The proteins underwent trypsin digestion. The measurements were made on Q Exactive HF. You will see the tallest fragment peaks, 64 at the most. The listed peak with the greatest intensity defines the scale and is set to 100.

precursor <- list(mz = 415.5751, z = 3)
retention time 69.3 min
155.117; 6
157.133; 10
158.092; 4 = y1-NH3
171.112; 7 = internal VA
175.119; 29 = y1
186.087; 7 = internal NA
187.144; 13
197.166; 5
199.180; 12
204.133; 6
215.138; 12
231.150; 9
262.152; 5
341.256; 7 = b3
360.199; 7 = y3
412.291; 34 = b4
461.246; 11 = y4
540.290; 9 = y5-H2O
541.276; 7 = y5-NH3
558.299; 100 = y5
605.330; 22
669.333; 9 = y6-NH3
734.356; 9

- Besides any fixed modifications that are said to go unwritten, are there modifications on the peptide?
  No modification to report.

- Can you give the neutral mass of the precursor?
  Result 1243.703 Da; calc: (m/z − 1.00728) × 3.

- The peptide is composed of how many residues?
  A total of 11 residues.

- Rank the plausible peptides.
  * KIVAFQPTNAR [secure, 99%]

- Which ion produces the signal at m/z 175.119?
  Peak at m/z 175.119, assigned y1: the last residue (R), charge 1+.